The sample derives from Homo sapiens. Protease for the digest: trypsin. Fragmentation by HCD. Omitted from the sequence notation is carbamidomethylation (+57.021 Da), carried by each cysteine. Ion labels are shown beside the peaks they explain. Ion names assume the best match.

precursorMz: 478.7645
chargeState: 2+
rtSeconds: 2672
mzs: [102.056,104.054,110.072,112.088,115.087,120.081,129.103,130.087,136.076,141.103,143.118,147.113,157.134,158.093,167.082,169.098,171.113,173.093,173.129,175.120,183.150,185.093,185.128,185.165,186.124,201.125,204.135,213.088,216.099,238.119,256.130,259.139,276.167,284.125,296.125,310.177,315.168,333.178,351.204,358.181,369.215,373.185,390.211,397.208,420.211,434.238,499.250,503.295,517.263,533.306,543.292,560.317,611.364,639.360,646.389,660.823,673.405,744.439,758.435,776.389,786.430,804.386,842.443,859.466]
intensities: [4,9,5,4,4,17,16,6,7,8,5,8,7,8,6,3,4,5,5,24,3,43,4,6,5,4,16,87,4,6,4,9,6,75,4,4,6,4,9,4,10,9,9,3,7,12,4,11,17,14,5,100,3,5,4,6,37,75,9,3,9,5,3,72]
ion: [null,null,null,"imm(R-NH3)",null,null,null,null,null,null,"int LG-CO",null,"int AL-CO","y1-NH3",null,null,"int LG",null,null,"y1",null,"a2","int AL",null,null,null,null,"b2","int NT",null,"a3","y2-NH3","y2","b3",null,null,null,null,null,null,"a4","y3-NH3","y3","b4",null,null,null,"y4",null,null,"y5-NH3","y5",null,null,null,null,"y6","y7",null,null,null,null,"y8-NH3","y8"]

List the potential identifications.
PDALGLNTR
Assignment confidence: secure

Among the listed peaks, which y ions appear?
y1, y2, y3, y4, y5, y6, y7 and y8.

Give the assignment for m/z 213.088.
The ion observed at m/z 213.088 is b2. It represents the first 2 residues (PD), charge 1+.

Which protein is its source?
UDP-glucuronosyltransferase 2B10 (UGT2B10, P36537), residues 343 to 351; number of other genes with the same peptide: 2.